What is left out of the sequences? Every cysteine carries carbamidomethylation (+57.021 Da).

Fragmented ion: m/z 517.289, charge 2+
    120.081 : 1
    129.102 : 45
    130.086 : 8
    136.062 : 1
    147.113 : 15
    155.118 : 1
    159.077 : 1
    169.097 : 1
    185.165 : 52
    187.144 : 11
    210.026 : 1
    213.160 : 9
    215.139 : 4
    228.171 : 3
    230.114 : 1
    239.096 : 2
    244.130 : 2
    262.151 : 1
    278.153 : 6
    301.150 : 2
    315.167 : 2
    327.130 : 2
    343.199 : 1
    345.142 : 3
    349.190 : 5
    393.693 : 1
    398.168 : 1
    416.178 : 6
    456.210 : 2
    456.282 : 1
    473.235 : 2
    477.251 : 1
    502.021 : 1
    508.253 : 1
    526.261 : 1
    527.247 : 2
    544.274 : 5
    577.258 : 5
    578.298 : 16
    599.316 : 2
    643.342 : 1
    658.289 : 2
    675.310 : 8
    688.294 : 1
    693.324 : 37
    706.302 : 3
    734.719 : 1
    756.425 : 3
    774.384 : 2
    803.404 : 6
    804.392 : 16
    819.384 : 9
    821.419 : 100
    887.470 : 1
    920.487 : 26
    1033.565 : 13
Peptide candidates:
- LVKDTQAMK (very strong, 99%)
Elemental formula: C44H80N12O14S | Matched intensity: 85% | Bond coverage: 8 of 8 | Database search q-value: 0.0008 | Protein match: Pyruvate carboxylase, mitochondrial (PC, P11498) | Residues: 1088-1096 | Organism: Homo sapiens | Measured neutral mass: 1032.563 Da | Peptide ends: one end was not made by the enzyme | Order taken from the database: none
Peak labels: {"y1": 147.11, "y2": 278.15, "y3": 349.19, "y4": 477.25, "y5": 578.30, "y6": 693.32, "y7": 821.42, "y8": 920.49, "b2": 213.16, "b4": 456.28, "b6++": 343.20, "b7": 756.43, "b8": 887.47, "y1-H2O": 129.10, "y1-NH3": 130.09, "y6-H2O": 675.31, "y7-H2O": 803.40, "y7-NH3": 804.39, "a2": 185.17, "precursor": 1033.57, "internal-VK": 228.17, "internal-TQ": 230.11, "internal-KD": 244.13, "internal-TQA": 301.15, "internal-DTQ-H2O": 327.13, "internal-DTQ": 345.14, "internal-DTQA": 416.18, "internal-KDTQ": 473.24}

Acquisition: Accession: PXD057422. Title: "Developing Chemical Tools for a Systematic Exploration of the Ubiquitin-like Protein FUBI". The sample comes from Homo sapiens. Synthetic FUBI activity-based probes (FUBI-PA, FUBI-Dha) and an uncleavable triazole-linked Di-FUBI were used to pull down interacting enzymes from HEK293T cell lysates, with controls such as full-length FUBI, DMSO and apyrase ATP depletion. Sample details: strain: HEK293T; material: cell lysate pulldown; extract: neutravidin affinity pulldown. Peptides were generated by digestion with trypsin. The experiment used Orbitrap Exploris 480 as its mass spectrometer. Processing: isotope clusters collapsed and converted to charge 1; other peaks left as measured.